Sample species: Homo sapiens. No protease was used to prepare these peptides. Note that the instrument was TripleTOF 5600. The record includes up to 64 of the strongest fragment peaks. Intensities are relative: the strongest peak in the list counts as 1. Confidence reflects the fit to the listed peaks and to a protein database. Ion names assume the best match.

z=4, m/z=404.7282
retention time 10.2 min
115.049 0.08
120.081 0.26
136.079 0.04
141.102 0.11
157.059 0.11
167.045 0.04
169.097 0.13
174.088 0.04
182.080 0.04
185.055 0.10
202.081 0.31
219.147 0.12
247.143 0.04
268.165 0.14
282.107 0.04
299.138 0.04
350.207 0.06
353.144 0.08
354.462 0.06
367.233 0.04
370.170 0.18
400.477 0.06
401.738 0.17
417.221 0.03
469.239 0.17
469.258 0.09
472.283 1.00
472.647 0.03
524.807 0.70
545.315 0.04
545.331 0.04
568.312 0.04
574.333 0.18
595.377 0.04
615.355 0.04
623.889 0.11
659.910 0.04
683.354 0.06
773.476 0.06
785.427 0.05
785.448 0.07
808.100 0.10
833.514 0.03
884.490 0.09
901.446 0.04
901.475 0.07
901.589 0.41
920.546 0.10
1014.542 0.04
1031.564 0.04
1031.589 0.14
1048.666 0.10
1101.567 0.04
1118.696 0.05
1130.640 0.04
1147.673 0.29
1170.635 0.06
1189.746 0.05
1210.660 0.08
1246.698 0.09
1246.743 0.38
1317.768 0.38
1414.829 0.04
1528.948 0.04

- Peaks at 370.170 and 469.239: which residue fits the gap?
  Difference 99.069, in line with valine (V) (residue mass 99.068).

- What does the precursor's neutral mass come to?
  1614.884 Da, obtained as 4 × (m/z − 1.00728).

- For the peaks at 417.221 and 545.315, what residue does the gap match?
  The spacing comes out at 128.094. That corresponds to lysine (K), residue mass 128.095.

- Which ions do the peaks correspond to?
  [(417.221, "y3"), (545.315, "y4"), (401.738, "y6(2+)"), (268.165, "y6(3+)"), (524.807, "y8(2+)"), (350.207, "y8(3+)"), (1147.673, "y9"), (574.333, "y9(2+)"), (1246.743, "y10"), (623.889, "y10(2+)"), (1317.768, "y11"), (1414.829, "y12"), (472.283, "y12(3+)"), (354.462, "y12(4+)"), (202.081, "b2"), (299.138, "b3"), (370.170, "b4"), (469.239, "b5"), (568.312, "b6"), (785.448, "y6-NH3"), (884.490, "y7-NH3"), (1031.564, "y8-NH3"), (1130.640, "y9-NH3"), (615.355, "y10-NH3(2+)"), (185.055, "b2-NH3"), (282.107, "b3-NH3"), (353.144, "b4-NH3"), (174.088, "a2"), (400.477, "precursor-NH3(4+)"), (141.102, "PA-CO internal"), (169.097, "PA internal"), (219.147, "VF-CO internal"), (247.143, "VF internal"), (367.233, "PAVV internal"), (120.081, "imm. F")]

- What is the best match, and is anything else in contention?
  SNPAVVFVTRKNRQ
Certainty: high